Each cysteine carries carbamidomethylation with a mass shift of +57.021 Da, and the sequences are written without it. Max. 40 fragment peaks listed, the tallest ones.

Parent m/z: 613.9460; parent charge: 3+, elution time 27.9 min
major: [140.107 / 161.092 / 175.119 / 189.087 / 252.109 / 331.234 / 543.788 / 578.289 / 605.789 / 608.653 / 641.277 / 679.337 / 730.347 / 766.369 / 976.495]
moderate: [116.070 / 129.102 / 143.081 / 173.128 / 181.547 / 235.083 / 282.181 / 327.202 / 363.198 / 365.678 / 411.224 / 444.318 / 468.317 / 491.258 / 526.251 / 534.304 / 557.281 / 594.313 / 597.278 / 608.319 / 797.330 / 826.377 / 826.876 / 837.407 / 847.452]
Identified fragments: 175.119 (y1) | 363.198 (y3) | 491.258 (y4) | 578.289 (y5) | 679.337 (y6) | 766.369 (y7) | 837.407 (y8) | 826.377 (y15²⁺) | 189.087 (b2) | 161.092 (a2) | 411.224 (int. PK(+56.03)E) | 526.251 (int. PK(+56.03)ED) | 641.277 (int. PK(+56.03)EDD) | 826.876 (y15²⁺ M+1)
Possible identities:
1. STPK(+56.03)EDDSSASTSQSTR - very likely
Modified residues: propionylation on K4 | Elemental formula: C71H118N22O35 | Monoisotopic mass: 1838.8130 Da | Precursor error: +1.7 ppm | Intensity explained: 46% | Cleavages seen: 8 of 16 | Source protein: Eukaryotic translation initiation factor 4B (EIF4B, P23588) | Residues: 340-356 | Observed mass: 1838.816 Da

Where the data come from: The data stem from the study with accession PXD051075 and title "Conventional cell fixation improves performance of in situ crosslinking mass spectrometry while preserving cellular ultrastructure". The study covers Escherichia coli and Homo sapiens. The sample: strain: A549; material: cells; treatment: 4% formaldehyde fixation; dose: 1 mM labeling reagent; time: 30 min labeling; medium: Ham's F-12K with 10% FBS. The digestion used trypsin. The mass spectrometer used was Orbitrap Eclipse, with HCD as the fragmentation method.